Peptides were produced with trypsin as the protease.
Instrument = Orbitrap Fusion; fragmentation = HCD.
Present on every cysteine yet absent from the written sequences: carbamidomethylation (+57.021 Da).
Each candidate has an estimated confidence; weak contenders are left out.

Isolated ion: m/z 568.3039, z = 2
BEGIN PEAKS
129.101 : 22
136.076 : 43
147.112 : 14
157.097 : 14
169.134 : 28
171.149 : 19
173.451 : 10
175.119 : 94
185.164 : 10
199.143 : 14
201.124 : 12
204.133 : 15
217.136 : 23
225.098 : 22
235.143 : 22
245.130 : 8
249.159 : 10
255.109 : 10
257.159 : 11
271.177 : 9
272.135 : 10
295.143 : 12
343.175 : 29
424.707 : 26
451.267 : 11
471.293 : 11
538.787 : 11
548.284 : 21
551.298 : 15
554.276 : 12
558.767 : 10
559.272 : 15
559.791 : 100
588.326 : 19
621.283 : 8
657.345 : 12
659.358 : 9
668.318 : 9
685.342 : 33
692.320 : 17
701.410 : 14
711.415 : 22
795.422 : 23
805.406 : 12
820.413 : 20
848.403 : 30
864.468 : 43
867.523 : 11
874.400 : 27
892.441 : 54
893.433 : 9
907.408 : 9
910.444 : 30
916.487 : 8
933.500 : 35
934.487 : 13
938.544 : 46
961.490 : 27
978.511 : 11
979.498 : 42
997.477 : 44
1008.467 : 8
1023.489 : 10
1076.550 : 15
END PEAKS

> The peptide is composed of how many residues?
The peptide is 8 residues long.

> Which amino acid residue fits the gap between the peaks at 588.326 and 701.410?
Measured gap 113.084 versus residue mass 113.084: a match to leucine or isoleucine (L/I).

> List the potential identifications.
RDYLHYIR, firm, 99%

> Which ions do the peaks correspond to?
136.08 imm. Y | 175.12 y1 | 255.11 b2-NH3 | 271.18 y2-NH3 | 272.14 b2 | 343.18 b5++ | 424.71 b6++ | 451.27 y3 | 548.28 b4 | 559.79 p-NH3++ | 588.33 y4 | 657.35 a5 | 668.32 b5-NH3 | 685.34 b5 | 701.41 y5 | 820.41 a6 | 848.40 b6 | 864.47 y6 | 933.50 a7 | 961.49 b7 | 979.50 y7